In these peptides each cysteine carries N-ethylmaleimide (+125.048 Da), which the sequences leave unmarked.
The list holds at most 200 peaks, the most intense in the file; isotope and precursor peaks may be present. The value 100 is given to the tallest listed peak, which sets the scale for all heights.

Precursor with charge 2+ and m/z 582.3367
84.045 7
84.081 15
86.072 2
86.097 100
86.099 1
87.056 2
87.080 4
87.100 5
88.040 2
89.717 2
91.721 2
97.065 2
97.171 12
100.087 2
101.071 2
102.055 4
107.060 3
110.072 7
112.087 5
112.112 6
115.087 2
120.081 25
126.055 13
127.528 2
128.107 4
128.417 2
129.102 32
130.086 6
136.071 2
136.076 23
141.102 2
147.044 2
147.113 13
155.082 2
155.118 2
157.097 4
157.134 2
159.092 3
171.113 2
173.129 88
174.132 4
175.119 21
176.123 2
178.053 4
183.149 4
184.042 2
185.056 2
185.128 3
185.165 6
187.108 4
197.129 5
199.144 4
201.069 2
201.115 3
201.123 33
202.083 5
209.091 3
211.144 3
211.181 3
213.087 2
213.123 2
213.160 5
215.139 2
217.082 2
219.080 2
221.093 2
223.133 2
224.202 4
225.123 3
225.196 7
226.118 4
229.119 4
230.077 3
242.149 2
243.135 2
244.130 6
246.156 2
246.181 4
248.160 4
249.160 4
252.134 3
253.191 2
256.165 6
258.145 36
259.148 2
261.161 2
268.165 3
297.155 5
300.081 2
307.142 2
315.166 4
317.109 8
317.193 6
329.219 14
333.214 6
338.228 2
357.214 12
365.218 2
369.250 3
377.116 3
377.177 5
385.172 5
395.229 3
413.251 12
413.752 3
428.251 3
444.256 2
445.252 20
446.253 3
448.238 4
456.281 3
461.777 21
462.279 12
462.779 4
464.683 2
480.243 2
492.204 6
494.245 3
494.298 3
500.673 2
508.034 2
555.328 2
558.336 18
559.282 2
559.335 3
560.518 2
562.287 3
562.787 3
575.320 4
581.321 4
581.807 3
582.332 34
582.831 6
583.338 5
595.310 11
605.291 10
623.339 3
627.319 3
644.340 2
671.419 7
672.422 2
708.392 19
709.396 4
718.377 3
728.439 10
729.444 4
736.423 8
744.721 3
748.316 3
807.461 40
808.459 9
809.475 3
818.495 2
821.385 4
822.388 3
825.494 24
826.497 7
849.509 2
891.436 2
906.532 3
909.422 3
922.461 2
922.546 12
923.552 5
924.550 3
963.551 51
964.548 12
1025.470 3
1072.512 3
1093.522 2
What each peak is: 147.113 y1, 246.181 y2, 333.214 y3, 448.238 y4, 595.310 y5, 708.392 y6, 807.461 y7, 906.532 y8, 963.551 y9, 201.123 b2, 258.145 b3, 357.214 b4, 456.281 b5, 129.102 y1-H2O, 130.086 y1-NH3, 395.229 y7-H2O 2+, 445.252 y8-NH3 2+, 173.129 a2, 329.219 a4, 157.097 internal-GV, 171.113 internal-LG, 185.165 internal-VI-CO, 187.108 internal-SV, 199.144 internal-VV, 213.160 internal-VI, 256.165 internal-GVV, 261.161 internal-IF, 369.250 internal-LGVV, 84.081 imm K-NH3, 86.097 imm L/I, 88.040 imm D, 120.081 imm F, 174.132 a2 isotope, 259.148 b3 isotope, 709.396 y6 isotope, 808.459 y7 isotope, 964.548 y9 isotope
Hits:
1. SLGVVIFDSVK, probability 0.99
Mods: none
Explained intensity: 50%
Cleavages seen: 9 of 10
Protein's organism: Drosophila melanogaster
Neutral mass: 1162.659 Da
Further peaks fit a co-eluting peptide: YLKDEIM(ox)DIIDSDR, 3+, precursor 581.28. Ions: 175.119 y1, 377.177 y3, 492.204 y4, 605.291 y5, 718.377 y6, 1093.522 y9

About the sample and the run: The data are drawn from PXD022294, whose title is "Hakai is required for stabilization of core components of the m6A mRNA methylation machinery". The analysed material came from Drosophila melanogaster. The sample: strain: S2R+; material: cells; genotype: control knockdown (lacZ dsRNA). The sample was digested using trypsin. Which instrument and fragmentation? Q Exactive Plus and HCD.